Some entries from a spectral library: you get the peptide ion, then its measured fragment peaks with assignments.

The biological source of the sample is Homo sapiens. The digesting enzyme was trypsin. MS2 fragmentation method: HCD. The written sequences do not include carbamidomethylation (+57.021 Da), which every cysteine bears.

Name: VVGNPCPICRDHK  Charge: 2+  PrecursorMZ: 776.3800
[110.071,16] = immonium H
[115.087,9]
[129.102,11] = y1-H2O
[130.086,7] = y1-NH3
[147.112,9] = y1
[156.076,6]
[169.096,6]
[171.149,51] = a2
[172.071,6] = int(GN)
[195.087,10]
[198.213,12]
[199.144,42] = b2
[230.095,22] = int(PC-CO)
[256.164,18] = b3
[258.090,34] = int(PC)
[266.161,16] = y2-H2O
[269.123,4] = int(GNP)
[271.139,11] = int(VGN)
[284.171,34] = y2
[325.186,14]
[342.212,6] = a4
[370.207,19] = b4
[463.235,6] = y7++
[527.730,10]
[543.251,5] = y8++
[555.297,7] = y4
[582.772,15] = y9-H2O++
[591.777,55] = y9++
[610.265,6] = b6-NH3
[627.289,5] = b6
[640.289,8] = y10-NH3++
[642.299,6] = int(PICRD)
[648.796,6] = y10++
[668.299,5] = y11-H2O++
[668.800,13] = y11-NH3++
[677.308,24] = y11++
[689.324,8]
[703.323,5] = b12++
[703.820,6] = b12++ iso1
[712.326,8]
[715.328,11] = y5
[718.335,8] = y12-NH3++
[726.840,8] = y12++
[726.917,5]
[758.860,7]
[767.373,16] = p-H2O++
[767.867,21] = p-NH3++
[779.358,5] = int(PICRDH)
[797.369,14]
[898.475,6]
[899.382,14]
[907.454,14] = y7-H2O
[908.444,11] = y7-NH3
[925.464,100] = y7
[1036.438,6]
[1054.453,14]
[1070.443,7]
[1085.492,19] = y8
[1164.541,9] = y9-H2O
[1165.526,11] = y9-NH3
[1182.546,97] = y9
[1268.583,40] = b11
[1336.589,5] = y11-NH3
[1353.608,25] = y11
Certainty: 99%